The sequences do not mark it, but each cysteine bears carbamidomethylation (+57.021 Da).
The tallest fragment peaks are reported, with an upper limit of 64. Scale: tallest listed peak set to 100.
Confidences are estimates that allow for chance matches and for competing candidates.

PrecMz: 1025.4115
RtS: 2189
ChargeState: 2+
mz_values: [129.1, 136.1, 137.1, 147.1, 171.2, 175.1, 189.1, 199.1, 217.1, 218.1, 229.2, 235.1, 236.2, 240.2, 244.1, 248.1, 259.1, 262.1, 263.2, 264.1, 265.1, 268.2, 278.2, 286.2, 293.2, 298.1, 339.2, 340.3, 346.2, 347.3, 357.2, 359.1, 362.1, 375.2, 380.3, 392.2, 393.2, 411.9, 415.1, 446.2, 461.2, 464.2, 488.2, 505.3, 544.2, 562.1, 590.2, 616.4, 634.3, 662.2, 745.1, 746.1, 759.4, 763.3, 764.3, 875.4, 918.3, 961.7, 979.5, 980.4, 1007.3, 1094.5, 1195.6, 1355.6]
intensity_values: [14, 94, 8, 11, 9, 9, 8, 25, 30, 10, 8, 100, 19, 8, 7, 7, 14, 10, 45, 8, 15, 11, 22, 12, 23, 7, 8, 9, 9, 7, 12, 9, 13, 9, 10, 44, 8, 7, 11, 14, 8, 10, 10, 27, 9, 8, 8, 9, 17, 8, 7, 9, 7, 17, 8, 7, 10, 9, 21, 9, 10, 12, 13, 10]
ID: VYESESCTDSEEELNMK
Confidence: secure, 99%
Monoisotopic mass: 2048.8191 Da
Precursor mass error: -5.2 ppm
Cleavages seen: 10 of 16
Protein: DNA polymerase delta subunit 3 (POLD3, Q15054)
Residues: 404-420
Organism: Homo sapiens
Precursor neutral mass: 2048.808 Da
Residues the ladder does not order: V1-Y2, E3-S6, S10-E11, L14-N15
Peak annotations:
- 147.1: y1
- 278.2: y2
- 505.3: y4
- 634.3: y5
- 763.3: y6
- 979.5: y8
- 1094.5: y9
- 1195.6: y10
- 1355.6: y11
- 263.2: b2
- 129.1: y1-H2O
- 488.2: y4-NH3
- 875.4: y7-NH3
- 461.2: b4-H2O
- 590.2: b5-H2O
- 235.1: a2
- 375.2: y3-NH3 or b3-NH3
- 392.2: y3 or b3
- 136.1: immonium Y
- 764.3: y6 isotope
- 980.4: y8 isotope

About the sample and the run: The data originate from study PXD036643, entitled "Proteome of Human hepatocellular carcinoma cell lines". This one is from Homo sapiens. Conditions of this sample: run type: fraction series; strain: HCCLM3; material: cultured cells; health: hepatocellular carcinoma; medium: DMEM with 10% fetal bovine serum; extract: whole-cell lysate tryptic peptides, high-pH reversed-phase fractionated; fraction: 1. For digestion, trypsin was used. Spectra were acquired by HCD fragmentation; the instrument was Q Exactive HF. The fragment scans are low resolution (about ±0.5 m/z).